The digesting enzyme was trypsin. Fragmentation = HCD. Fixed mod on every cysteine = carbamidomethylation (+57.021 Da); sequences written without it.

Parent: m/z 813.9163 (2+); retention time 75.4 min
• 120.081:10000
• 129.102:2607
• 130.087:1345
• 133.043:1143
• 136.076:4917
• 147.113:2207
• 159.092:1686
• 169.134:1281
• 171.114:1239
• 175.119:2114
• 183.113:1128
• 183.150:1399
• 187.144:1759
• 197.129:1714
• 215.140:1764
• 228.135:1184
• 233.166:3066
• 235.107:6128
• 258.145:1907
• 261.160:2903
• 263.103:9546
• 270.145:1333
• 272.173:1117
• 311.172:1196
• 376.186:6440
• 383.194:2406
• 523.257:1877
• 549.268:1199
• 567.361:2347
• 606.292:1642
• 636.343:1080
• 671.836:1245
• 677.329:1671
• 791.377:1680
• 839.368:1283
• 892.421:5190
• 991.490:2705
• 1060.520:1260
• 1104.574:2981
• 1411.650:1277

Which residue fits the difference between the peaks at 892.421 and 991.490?
The spacing comes out at 99.069. That corresponds to valine (V), residue mass 99.068.

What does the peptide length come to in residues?
Number of residues: 14.

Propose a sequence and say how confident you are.
- DFLFLVTNAGCIEK: 99%

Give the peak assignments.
{"immonium F": 120.081, "y1-H2O": 129.102, "y1-NH3": 130.087, "immonium C(cam)": 133.043, "y1": 147.113, "internal-FL-CO": 233.166, "a2": 235.107, "y2-H2O": 258.145, "internal-FL": 261.160, "b2": 263.103, "b3": 376.186, "b4": 523.257, "y4": 549.268, "y5": 606.292, "b5": 636.343, "y6": 677.329, "y7": 791.377, "y8": 892.421, "y9": 991.490, "y10": 1104.574}

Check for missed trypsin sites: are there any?
Missed cleavages: none.

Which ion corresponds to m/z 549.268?
m/z 549.268: y4, the last 4 residues (CIEK), charge 1+.